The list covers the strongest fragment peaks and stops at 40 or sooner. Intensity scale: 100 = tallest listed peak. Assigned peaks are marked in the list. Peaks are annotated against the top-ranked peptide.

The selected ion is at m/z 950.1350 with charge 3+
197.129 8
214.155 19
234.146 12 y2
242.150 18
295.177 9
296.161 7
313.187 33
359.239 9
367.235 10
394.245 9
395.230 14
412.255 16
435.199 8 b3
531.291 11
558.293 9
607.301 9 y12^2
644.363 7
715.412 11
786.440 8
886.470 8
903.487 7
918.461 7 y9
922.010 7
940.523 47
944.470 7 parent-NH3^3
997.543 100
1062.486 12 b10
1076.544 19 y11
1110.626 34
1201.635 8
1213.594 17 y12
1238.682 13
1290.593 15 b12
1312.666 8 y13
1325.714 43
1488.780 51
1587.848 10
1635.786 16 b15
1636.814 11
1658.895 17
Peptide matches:
#1 RYDAAAGELDIDFVVHGTGPATTWASK (0.90)
Modifications: none | Monoisotopic mass: 2847.3828 Da | Intensity explained: 19% | Backbone bonds with an ion: 8 of 26 | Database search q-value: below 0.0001 | Organism: Myxococcus xanthus | Residues the ladder does not order: R1-D3, A4-D10, I11-D12, F13-V14, G17-T18, G19-A25, S26-K27

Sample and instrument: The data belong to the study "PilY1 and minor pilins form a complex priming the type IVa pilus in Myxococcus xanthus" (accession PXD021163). Organism(s): Myxococcus xanthus DK 1622. Recorded for this sample: strain: DK1622 derivative. Peptides were produced with trypsin as the protease. Spectrometer: Q Exactive.